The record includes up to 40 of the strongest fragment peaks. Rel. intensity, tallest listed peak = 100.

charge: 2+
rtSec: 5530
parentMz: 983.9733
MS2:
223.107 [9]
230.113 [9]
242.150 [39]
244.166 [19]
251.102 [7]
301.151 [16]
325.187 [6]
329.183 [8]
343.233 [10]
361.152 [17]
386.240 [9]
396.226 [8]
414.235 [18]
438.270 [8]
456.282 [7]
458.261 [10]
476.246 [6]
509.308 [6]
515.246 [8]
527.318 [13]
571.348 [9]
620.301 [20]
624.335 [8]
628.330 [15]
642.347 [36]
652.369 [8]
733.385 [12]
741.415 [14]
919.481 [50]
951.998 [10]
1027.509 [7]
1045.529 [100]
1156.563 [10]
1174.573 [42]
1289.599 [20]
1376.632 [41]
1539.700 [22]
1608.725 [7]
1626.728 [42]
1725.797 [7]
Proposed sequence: GAIVSYSDEPSQLGSATER
Posterior probability: 99%
Molecular formula: C82H131N23O33 | Theoretical neutral mass: 1965.9280 Da | Error: +2.1 ppm | Explained intensity: 56% | Backbone bonds with an ion: 10 of 18 | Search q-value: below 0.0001 | Neutral mass: 1965.932 Da
Ion assignments: 476.246 [y4] | 620.301 [y6] | 733.385 [y7] | 1045.529 [y10] | 1174.573 [y11] | 1289.599 [y12] | 1376.632 [y13] | 1539.700 [y14] | 1626.728 [y15] | 1725.797 [y16] | 242.150 [b3] | 1027.509 [y10-H2O] | 1156.563 [y11-H2O] | 1608.725 [y15-H2O] | 223.107 [int SY-CO] | 251.102 [int SY] | 329.183 [int SQL]

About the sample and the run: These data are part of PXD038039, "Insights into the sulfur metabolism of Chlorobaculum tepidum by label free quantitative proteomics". The origin of the sample is Chlorobaculum tepidum TLS. Sample details: material: whole cell lysate; time: 20 hours post incubation. Cleaved with trypsin. The data were collected using HCD fragmentation.